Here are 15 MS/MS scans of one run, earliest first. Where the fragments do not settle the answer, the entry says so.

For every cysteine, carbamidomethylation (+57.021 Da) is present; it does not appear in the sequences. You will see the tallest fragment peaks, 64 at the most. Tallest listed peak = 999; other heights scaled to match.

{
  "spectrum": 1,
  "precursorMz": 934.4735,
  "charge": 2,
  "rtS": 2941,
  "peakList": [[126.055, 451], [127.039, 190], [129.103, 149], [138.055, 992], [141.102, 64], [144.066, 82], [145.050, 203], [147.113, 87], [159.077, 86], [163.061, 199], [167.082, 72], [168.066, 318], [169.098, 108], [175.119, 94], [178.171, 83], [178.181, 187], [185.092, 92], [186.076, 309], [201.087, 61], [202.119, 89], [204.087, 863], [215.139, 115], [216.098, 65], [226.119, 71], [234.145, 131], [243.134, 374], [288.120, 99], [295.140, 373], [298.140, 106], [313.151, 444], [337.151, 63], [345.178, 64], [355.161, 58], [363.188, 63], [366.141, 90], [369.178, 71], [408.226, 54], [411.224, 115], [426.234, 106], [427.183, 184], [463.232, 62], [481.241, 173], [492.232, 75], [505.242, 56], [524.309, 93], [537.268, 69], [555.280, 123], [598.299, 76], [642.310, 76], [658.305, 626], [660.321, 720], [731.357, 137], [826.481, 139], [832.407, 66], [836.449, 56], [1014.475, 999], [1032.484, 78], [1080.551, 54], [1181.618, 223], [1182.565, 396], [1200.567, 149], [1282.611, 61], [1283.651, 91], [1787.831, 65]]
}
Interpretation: LEIPSQPAP[+15.9949]STAPAEESK
Reliability: 75%
Other possibilities: anything else, probability 25%
Fragment ions: y1-H2O (129.103) | y1 (147.113) | a2 (215.139) | y2 (234.145) | b2 (243.134) | internal-PSQ-H2O (295.140) | internal-PAE (298.140) | internal-PSQ (313.151) | y3-H2O (345.178) | y3 (363.188) | internal-PAP[+15.9949]S (369.178) | internal-IPSQ (426.234) | internal-PAEE (427.183) | internal-PSQPA (481.241) | y4 (492.232) | y6-H2O (642.310) | y6 (660.321) | y7 (731.357) | y8 (832.407) | b8 (836.449) | y10-H2O (1014.475) | y10 (1032.484) | y12-H2O (1182.565) | y12 (1200.567)

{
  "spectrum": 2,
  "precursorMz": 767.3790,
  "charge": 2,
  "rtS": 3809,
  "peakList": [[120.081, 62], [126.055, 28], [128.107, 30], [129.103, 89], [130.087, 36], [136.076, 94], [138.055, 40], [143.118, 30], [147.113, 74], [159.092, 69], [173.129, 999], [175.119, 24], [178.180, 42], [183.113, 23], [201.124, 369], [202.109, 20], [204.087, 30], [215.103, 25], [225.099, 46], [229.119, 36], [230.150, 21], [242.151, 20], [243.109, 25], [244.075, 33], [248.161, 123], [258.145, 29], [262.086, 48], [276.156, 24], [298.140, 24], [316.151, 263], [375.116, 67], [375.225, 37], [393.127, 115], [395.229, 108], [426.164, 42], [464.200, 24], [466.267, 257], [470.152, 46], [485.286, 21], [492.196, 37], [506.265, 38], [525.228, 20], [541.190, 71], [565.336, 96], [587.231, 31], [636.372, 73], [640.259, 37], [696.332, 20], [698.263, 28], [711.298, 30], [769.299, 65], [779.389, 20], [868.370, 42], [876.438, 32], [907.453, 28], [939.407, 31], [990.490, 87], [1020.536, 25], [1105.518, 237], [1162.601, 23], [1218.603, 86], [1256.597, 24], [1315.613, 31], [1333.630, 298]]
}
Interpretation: TVDLDNEQ[-17.0265]AVAFTK
Reliability: 55%
Other possibilities: TVDLDN[-17.0265]EQAVAFTK, probability 15%; anything else, probability 30%
Too few site-determining ions to place the modification firmly.
Fragment ions (best match): imm. F (120.081) | y1-H2O (129.103) | y1-NH3 (130.087) | y1 (147.113) | a2 (173.129) | b2-H2O (183.113) | b2 (201.124) | internal-VD (215.103) | internal-DL (229.119) | y2-H2O (230.150) | internal-AVA (242.151) | y2 (248.161) | b3-H2O (298.140) | b3 (316.151) | y3 (395.229) | internal-NEQ[-17.0265]A (426.164) | y4 (466.267) | internal-DNEQ[-17.0265] (470.152) | y5 (565.336) | y6 (636.372) | y9 (990.490) | y10 (1105.518) | y11 (1218.603) | y12-H2O (1315.613) | y12 (1333.630)

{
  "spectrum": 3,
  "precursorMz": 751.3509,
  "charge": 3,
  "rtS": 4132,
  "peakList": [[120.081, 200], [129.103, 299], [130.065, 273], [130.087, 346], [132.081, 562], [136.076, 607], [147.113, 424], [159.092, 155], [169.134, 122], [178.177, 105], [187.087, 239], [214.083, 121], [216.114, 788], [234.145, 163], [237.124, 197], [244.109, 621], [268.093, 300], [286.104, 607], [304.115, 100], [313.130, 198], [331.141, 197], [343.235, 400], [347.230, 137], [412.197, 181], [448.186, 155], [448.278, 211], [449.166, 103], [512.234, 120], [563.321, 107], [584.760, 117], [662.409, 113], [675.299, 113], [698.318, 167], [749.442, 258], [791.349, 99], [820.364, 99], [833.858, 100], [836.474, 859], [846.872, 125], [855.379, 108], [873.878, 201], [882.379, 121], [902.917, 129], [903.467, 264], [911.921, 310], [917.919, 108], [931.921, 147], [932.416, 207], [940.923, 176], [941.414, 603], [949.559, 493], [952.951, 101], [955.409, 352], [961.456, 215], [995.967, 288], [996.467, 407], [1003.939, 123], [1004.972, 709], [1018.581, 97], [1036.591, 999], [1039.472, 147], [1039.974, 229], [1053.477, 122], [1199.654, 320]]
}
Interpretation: GWSVLQADKYYPNEGYPVK with a calcium ion in place of two protons (+37.947 Da); the site is not settled
Reliability: 90%
Fragment ions: y1-H2O (129.103) | y1-NH3 (130.087) | imm. Y (136.076) | y1 (147.113) | imm. W (159.092) | a2 (216.114) | b2 (244.109) | b3-H2O (313.130) | b3 (331.141) | y3 (343.235) | b4-H2O (412.197) | b9^2 (512.234) | y5 (563.321) | b10-H2O^2 (584.760) | b11^2 (675.299) | y13^2 (791.349) | y14-NH3^2 (846.872) | y14^2 (855.379) | b15^2 (873.878) | y15-H2O^2 (902.917) | y8 (903.467) | y15^2 (911.921) | y16-NH3^2 (952.951) | b16^2 (955.409) | y16^2 (961.456) | y17-H2O^2 (995.967) | y17-NH3^2 (996.467) | b17^2 (1003.939) | y17^2 (1004.972) | b18^2 (1053.477)

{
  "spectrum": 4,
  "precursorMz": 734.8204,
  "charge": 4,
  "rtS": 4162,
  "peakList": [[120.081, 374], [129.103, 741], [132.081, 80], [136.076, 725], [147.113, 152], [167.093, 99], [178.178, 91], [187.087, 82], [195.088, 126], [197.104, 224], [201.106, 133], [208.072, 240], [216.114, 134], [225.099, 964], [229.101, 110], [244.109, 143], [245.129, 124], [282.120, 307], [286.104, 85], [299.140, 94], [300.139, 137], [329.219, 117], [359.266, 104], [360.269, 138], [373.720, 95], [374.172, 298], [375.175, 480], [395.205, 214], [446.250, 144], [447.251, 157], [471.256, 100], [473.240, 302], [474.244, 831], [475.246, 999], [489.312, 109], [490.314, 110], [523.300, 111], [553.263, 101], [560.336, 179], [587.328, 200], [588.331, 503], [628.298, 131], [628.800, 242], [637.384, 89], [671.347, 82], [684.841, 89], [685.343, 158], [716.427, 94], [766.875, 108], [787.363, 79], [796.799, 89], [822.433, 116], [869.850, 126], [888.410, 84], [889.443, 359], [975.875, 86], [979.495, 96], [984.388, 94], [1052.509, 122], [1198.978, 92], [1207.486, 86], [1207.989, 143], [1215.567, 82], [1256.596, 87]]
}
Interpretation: SHGLKPMAFNDGIYYNSDTSFGSFDK + a calcium ion in place of two protons (+37.947 Da) (site open)
Reliability: 90%
Fragment ions: imm. F (120.081) | y1-H2O (129.103) | imm. Y (136.076) | y1 (147.113) | a2 (197.104) | b2 (225.099) | b3 (282.120) | internal-PMA (300.139) | b4 (395.205) | b5 (523.300) | y5 (553.263) | b12^2 (628.298) | b13^2 (684.841) | y7 (787.363) | b8 (822.433) | y15^2 (869.850) | y8 (888.410) | y17-NH3^2 (975.875) | y17^2 (984.388) | y21-NH3^2 (1198.978) | y21^2 (1207.486) | y21^2 13C (1207.989)

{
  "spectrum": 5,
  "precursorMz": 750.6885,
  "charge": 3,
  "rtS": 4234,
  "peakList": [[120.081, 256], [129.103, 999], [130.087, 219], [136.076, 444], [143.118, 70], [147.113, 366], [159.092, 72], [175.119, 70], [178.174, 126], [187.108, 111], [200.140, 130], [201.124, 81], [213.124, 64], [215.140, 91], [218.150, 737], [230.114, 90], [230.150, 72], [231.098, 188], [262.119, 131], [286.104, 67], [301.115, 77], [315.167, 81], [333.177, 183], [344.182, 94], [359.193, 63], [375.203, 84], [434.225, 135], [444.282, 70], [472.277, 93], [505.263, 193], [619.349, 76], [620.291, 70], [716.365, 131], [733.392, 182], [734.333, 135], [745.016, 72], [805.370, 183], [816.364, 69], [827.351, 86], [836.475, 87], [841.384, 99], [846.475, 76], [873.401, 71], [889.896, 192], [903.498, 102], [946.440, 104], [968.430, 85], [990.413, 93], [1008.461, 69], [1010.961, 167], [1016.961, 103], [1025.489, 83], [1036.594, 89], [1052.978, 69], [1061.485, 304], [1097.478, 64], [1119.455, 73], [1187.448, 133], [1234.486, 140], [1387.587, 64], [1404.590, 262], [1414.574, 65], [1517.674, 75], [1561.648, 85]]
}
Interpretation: KTEIFNIGLDEYANDATDAK + a sodium ion in place of a proton (+21.982 Da) (site open)
Reliability: 90%
Fragment ions: imm. F (120.081) | y1-H2O (129.103) | y1-NH3 (130.087) | imm. Y (136.076) | y1 (147.113) | y2-H2O (200.140) | y2-NH3 (201.124) | b2-NH3 (213.124) | y2 (218.150) | b2 (230.150) | internal-TE (231.098) | internal-FN (262.119) | internal-AND (301.115) | y3-H2O (315.167) | y3 (333.177) | internal-TEI (344.182) | b3 (359.193) | internal-IFN (375.203) | y4 (434.225) | a4 (444.282) | b4 (472.277) | y5 (505.263) | b5 (619.349) | y6 (620.291) | b6-NH3 (716.365) | b6 (733.392) | y7 (734.333) | parent-NH3^3 (745.016) | y8 (805.370) | y15^2 (816.364) | b7 (846.475) | b15^2 (873.401) | y16^2 (889.896) | b8 (903.498) | y17^2 (946.440) | y9 (968.430) | y18^2 (1010.961) | b18^2 (1016.961) | y19-NH3^2 (1052.978) | y19^2 (1061.485) | y10 (1119.455) | y11 (1234.486) | y13 (1404.590) | y14 (1517.674)

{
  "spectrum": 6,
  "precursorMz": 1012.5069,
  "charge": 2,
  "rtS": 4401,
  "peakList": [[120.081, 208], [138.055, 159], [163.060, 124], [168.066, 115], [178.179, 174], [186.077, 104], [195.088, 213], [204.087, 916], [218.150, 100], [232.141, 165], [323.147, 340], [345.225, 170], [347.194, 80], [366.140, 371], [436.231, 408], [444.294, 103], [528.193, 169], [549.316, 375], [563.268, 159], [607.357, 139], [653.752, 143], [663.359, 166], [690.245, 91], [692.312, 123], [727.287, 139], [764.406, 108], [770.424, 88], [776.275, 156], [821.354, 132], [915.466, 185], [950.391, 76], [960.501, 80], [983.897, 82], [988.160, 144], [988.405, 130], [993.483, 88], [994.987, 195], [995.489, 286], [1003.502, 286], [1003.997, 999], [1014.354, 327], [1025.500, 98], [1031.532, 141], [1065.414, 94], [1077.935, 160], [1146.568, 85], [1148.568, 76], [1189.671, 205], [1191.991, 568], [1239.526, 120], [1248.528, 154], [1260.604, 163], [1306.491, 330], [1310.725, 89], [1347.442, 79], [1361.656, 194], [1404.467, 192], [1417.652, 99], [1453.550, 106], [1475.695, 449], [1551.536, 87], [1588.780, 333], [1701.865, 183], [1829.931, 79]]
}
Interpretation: GHQILNTNDAW[+3.9949]YYVLGR
Reliability: 90%
Modifications: oxidation to kynurenine on W11 | Chemical formula: C91H134N26O27
Fragment ions: b2 (195.088) | y2 (232.141) | b3 (323.147) | y3 (345.225) | b4 (436.231) | y4 (444.294) | b5 (549.316) | y5 (607.357) | b6 (663.359) | b7 (764.406) | y6 (770.424) | y15^2 (915.466) | y7 (960.501) | b9 (993.483) | parent-H2O^2 (1003.502) | parent-NH3^2 (1003.997) | y8 (1031.532) | y9 (1146.568) | y10 (1260.604) | y11 (1361.656) | b12 (1417.652) | y12 (1475.695) | y13 (1588.780) | y14 (1701.865) | y15 (1829.931)

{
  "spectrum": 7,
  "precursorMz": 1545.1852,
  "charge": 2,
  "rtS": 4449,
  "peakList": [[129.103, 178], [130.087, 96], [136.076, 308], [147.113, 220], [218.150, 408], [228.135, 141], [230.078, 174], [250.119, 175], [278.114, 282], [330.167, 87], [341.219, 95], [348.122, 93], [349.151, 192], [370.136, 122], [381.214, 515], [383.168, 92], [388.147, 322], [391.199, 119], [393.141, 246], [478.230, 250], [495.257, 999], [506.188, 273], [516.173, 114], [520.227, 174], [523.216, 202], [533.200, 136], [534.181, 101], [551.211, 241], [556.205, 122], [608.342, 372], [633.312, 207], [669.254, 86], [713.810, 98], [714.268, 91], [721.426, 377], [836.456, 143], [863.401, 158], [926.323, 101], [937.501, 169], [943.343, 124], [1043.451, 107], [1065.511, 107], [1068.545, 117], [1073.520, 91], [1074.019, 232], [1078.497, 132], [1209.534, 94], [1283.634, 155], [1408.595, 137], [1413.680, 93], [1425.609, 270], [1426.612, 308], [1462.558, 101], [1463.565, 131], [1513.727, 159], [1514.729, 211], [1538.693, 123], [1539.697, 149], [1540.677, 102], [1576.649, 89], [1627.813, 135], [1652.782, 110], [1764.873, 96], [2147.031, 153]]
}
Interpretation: GTNDYYNDPN[+0.9840]GNHLTESQMTDLINYAK
Reliability: 45%
Other possibilities: GTNDYYNDPNGN[+0.9840]HLTESQMTDLINYAK, probability 15%; anything else, probability 40%
Too few site-determining ions to place the modification firmly.
Fragment ions (best match): y1-H2O (129.103) | y1-NH3 (130.087) | imm. Y (136.076) | y1 (147.113) | y2 (218.150) | internal-IN (228.135) | internal-ND (230.078) | internal-YN-CO (250.119) | internal-YN (278.114) | internal-TDL (330.167) | internal-LIN (341.219) | internal-MTD (348.122) | internal-NYA (349.151) | b4-H2O (370.136) | y3 (381.214) | b4 (388.147) | internal-INY (391.199) | internal-NDY (393.141) | y4-NH3 (478.230) | y4 (495.257) | a5 (523.216) | b5-H2O (533.200) | b5-NH3 (534.181) | b5 (551.211) | internal-NDYY (556.205) | y5 (608.342) | b6 (714.268) | y6 (721.426) | y7 (836.456) | b8-NH3 (926.323) | y8 (937.501) | b8 (943.343) | y9 (1068.545) | y19^2 (1074.019) | y11 (1283.634) | y13 (1513.727) | y13 13C (1514.729) | y19 (2147.031)

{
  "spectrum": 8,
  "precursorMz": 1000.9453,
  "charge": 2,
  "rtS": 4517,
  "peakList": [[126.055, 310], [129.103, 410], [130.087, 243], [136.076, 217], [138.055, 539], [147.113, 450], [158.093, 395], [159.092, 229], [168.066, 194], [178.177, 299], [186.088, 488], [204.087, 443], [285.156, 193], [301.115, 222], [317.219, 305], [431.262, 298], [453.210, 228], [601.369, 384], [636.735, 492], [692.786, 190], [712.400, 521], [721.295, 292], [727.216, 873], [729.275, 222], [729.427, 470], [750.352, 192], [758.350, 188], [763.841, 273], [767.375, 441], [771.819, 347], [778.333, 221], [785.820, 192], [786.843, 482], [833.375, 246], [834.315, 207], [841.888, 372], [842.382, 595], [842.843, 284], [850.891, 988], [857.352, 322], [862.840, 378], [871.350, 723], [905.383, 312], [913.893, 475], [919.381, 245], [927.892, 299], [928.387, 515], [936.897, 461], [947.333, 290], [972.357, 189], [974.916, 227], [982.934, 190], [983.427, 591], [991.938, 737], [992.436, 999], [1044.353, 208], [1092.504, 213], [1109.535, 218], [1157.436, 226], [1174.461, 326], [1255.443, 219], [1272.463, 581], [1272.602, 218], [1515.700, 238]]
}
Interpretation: not identified

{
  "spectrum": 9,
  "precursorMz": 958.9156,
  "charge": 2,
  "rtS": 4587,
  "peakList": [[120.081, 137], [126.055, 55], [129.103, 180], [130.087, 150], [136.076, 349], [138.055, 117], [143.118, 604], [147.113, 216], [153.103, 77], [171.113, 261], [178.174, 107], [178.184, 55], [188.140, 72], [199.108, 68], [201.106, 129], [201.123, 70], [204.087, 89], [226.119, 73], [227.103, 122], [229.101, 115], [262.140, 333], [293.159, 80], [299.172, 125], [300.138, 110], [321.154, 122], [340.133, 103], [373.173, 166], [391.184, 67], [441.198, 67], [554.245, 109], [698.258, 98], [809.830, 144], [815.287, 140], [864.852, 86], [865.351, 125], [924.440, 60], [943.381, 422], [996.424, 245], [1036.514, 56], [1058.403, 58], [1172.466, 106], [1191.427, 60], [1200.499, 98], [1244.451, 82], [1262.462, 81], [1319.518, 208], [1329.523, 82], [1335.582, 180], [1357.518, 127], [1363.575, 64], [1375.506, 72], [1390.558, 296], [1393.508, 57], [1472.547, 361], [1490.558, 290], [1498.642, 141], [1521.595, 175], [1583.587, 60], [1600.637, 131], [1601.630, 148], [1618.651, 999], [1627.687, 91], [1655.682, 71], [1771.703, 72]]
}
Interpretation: GLQPMAFNDGFYYEDK and a sodium ion in place of a proton (+21.982 Da), position not fixed by the fragments
Reliability: 90%
Fragment ions: imm. F (120.081) | y1-H2O (129.103) | y1-NH3 (130.087) | imm. Y (136.076) | a2 (143.118) | y1 (147.113) | b2-H2O (153.103) | b2 (171.113) | internal-PM-CO (201.106) | internal-QP (226.119) | internal-PM (229.101) | y2 (262.140) | b3 (299.172) | internal-PMA (300.138) | y3-H2O (373.173) | y3 (391.184) | y4 (554.245) | internal-PMAFND[+21.9819] (698.258) | y13^2 (809.830) | y14-H2O^2 (864.852) | y14-NH3^2 (865.351) | b9 (996.424) | y8 (1058.403) | y10 (1319.518) | a12 (1335.582) | b12 (1363.575) | y11 (1390.558) | y12 (1521.595) | y13-H2O (1600.637) | y13-NH3 (1601.630) | y13 (1618.651) | a14 (1627.687) | b14 (1655.682)

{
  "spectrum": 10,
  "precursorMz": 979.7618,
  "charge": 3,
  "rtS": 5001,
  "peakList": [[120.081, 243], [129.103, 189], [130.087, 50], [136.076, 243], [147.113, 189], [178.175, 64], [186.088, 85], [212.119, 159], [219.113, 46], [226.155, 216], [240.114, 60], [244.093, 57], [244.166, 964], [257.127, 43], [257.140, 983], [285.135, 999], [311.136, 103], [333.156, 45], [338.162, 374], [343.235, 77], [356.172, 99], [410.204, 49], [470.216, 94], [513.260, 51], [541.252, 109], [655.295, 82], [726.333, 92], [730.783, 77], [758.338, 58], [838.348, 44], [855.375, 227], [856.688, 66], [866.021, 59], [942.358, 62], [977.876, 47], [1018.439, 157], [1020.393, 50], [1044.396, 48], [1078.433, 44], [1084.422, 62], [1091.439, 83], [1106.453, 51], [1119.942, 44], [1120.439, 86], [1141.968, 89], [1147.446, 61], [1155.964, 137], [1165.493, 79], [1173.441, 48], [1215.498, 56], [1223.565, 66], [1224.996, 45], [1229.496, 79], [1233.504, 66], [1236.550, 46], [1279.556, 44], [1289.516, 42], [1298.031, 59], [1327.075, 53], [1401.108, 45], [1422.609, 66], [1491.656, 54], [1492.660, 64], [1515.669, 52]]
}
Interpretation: HFANANAEYFAADYESAEQALNEVPK + a calcium ion in place of two protons (+37.947 Da) (site open)
Reliability: 90%
Fragment ions: imm. F (120.081) | y1-H2O (129.103) | y1-NH3 (130.087) | imm. Y (136.076) | y1 (147.113) | internal-AN (186.088) | internal-FA (219.113) | y2-H2O (226.155) | internal-NE (244.093) | y2 (244.166) | internal-ANA (257.127) | a2 (257.140) | b2 (285.135) | internal-FAN (333.156) | b3-H2O (338.162) | y3 (343.235) | b3 (356.172) | b4 (470.216) | a5 (513.260) | b5 (541.252) | b6 (655.295) | b7 (726.333) | y13^2 (758.338) | b8-NH3 (838.348) | b8 (855.375) | b9 (1018.439) | b18^2 (1020.393) | b19^2 (1084.422) | b20^2 (1119.942) | b20^2 13C (1120.439) | b22-NH3^2 (1224.996) | b22^2 (1233.504) | b11 (1236.550) | b23-NH3^2 (1289.516) | b23^2 (1298.031) | y24^2 (1327.075) | b13 (1422.609) | y13 (1515.669)

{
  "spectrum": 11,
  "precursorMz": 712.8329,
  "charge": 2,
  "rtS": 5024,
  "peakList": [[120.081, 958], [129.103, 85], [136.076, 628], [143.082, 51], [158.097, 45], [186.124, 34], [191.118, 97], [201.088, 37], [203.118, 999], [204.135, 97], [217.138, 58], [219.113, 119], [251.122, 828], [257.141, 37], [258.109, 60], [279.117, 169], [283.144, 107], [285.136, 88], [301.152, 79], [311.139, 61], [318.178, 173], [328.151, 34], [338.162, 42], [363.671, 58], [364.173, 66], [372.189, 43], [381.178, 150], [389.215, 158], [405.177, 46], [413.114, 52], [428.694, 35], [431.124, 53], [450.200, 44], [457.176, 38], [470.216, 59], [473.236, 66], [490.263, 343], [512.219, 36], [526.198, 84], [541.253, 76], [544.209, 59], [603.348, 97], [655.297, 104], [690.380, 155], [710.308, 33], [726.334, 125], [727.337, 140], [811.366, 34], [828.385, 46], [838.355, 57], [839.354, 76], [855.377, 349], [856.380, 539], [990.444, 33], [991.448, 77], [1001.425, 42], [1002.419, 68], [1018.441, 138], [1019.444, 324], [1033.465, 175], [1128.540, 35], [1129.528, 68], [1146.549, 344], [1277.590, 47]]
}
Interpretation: FMLDD[-18.0106]MSITANGK
Reliability: 45%
Other possibilities: FMLD[-18.0106]DMSITANGK, probability 40%
Too few site-determining ions to place the modification firmly.
Fragment ions (best match): imm. F (120.081) | y1-H2O (129.103) | y2-H2O (186.124) | y2 (204.135) | a2 (251.122) | b2 (279.117) | y3-NH3 (301.152) | y3 (318.178) | y4-NH3 (372.189) | y4 (389.215) | internal-DD[-18.0106]MS (431.124) | internal-MLDD[-18.0106] (457.176) | y5-NH3 (473.236) | y5 (490.263) | y6 (603.348) | y7 (690.380) | b9-H2O (1018.441) | y10 (1033.465) | y11-H2O (1128.540) | y11-NH3 (1129.528) | y11 (1146.549) | y12 (1277.590)

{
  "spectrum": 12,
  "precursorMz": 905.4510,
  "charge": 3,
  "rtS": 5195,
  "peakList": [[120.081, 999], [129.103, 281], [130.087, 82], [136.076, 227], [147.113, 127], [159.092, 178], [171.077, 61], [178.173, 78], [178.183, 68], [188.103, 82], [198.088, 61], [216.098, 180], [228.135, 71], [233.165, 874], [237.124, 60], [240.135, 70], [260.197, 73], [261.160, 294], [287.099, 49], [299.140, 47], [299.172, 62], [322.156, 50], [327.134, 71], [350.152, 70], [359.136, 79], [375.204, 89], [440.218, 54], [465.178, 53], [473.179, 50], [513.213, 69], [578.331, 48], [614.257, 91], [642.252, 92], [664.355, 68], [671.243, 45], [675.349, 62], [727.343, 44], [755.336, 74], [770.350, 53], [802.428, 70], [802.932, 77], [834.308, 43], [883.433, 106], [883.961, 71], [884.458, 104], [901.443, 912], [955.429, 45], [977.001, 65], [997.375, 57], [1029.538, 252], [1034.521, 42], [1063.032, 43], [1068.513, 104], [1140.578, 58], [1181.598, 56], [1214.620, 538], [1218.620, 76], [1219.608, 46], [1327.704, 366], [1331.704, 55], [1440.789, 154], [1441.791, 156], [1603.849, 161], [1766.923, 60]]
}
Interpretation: FLNTNGDWYYILGQKPED[-18.0106]GGGFLK
Reliability: 85%
Other possibilities: anything else, probability 15%
Modifications: dehydration on D18 | Chemical formula: C128H180N30O36 | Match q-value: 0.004
Fragment ions: imm. F (120.081) | y1-H2O (129.103) | y1-NH3 (130.087) | imm. Y (136.076) | y1 (147.113) | imm. W (159.092) | internal-NT-CO (188.103) | internal-NT-H2O (198.088) | internal-NT (216.098) | internal-LN (228.135) | a2 (233.165) | y2 (260.197) | b2 (261.160) | internal-NGD (287.099) | internal-YY-CO (299.140) | internal-LGQ (299.172) | internal-WY-CO (322.156) | internal-YY (327.134) | internal-WY (350.152) | internal-GDW (359.136) | b3 (375.204) | internal-YYI (440.218) | internal-DWY (465.178) | internal-NGDW (473.179) | internal-WYY (513.213) | y6 (578.331) | y13^2 (664.355) | y7 (675.349) | y15^2 (802.428) | y15^2 13C (802.932) | y9-H2O (883.433) | y16^2 (883.961) | y16^2 13C (884.458) | y9 (901.443) | y17^2 (977.001) | y10 (1029.538) | y18^2 (1034.521) | y19^2 (1063.032) | y11-NH3 (1140.578) | y12 (1214.620) | y13 (1327.704) | y14 (1440.789) | y14 13C (1441.791) | y15 (1603.849) | y16 (1766.923)

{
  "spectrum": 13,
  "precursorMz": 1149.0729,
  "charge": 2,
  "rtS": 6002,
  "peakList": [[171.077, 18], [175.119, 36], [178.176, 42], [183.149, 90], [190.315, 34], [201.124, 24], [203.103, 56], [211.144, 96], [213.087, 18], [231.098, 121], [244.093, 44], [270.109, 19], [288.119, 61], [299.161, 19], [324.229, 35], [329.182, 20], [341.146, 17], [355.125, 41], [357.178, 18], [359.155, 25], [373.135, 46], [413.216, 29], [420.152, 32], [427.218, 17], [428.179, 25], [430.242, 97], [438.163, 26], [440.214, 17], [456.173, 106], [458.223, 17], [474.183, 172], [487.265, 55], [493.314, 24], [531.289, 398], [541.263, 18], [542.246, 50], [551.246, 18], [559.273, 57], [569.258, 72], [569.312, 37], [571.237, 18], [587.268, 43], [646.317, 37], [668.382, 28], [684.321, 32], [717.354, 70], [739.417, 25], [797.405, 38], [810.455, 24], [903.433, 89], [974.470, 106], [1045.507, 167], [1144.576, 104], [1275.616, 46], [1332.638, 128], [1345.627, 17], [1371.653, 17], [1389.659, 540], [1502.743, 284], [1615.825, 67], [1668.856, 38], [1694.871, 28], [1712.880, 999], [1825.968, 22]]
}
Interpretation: not identified

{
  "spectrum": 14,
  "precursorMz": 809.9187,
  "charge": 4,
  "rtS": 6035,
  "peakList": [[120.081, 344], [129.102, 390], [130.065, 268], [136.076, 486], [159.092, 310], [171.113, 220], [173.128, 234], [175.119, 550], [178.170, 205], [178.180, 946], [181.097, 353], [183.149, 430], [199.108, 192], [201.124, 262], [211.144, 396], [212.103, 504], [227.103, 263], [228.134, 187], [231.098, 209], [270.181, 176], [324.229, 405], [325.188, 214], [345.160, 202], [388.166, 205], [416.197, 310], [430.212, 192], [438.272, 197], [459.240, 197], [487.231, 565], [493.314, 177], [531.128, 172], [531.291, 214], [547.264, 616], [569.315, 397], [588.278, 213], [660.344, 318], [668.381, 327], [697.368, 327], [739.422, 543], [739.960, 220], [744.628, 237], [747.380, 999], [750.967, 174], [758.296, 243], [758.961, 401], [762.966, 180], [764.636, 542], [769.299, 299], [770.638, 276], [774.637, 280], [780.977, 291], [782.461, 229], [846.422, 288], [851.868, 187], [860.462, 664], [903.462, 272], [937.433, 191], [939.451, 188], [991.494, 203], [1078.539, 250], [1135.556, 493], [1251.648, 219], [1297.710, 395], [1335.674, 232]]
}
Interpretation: TPFNQLASTKYPEVDLPTVGSMLSIWADR
Reliability: 99%
Modifications: none | Chemical formula: C146H226N36O45S | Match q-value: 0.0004
Fragment ions: imm. F (120.081) | imm. Y (136.076) | imm. W (159.092) | a2 (171.113) | y1 (175.119) | y3^2 (181.097) | b2 (199.108) | internal-PFNQ (487.231) | y4 (547.264) | b5 (588.278) | y5 (660.344) | y6 (747.380) | b15^2 (846.422) | y7 (860.462) | y8 (991.494) | y9 (1078.539) | y10 (1135.556) | b11 (1251.648) | y12 (1335.674)

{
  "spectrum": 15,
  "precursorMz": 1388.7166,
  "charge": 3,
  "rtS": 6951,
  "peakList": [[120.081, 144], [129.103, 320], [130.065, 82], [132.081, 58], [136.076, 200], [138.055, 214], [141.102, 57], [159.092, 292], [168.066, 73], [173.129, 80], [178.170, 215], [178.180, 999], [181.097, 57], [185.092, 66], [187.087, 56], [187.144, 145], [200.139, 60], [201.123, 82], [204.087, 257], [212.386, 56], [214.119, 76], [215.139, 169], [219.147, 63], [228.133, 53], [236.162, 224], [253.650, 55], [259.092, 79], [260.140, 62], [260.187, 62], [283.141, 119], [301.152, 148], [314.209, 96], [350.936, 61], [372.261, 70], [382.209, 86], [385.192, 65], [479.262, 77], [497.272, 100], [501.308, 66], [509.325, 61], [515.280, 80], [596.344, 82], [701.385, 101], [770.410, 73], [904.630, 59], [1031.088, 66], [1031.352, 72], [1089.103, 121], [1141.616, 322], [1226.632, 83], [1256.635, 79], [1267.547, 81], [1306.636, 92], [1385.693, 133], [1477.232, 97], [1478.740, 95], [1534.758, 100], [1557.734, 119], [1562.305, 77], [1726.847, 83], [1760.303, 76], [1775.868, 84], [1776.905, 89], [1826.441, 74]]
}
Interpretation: TLVNSVVAQEAVTQ[+0.9840]IVEVGTMVTHVGDEN[+0.9840]GQAAIAEEKPK
Reliability: 55%
Other possibilities: TLVNSVVAQEAVTQIVEVGTMVTHVGDEN[+0.9840]GQAAIAEEKPK with an M+1 precursor, probability 20%; anything else, probability 25%
The 1 Da shift has two readings: isotope or deamidation.
Fragment ions (best match): y1-H2O (129.103) | a2 (187.144) | b2 (215.139) | internal-VNS-H2O (283.141) | internal-VNS (301.152) | b3 (314.209) | y3 (372.261) | b5-H2O (497.272) | y4 (501.308) | b5 (515.280) | b6-H2O (596.344) | y6 (701.385) | y11 (1141.616) | y12 (1256.635) | y13 (1385.693) | y28^2 (1477.232) | y15 (1557.734) | y30^2 (1562.305) | y34^2 (1775.868)

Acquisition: Proteins were digested with trypsin. Fragmentation: HCD; instrument: Orbitrap Fusion Lumos.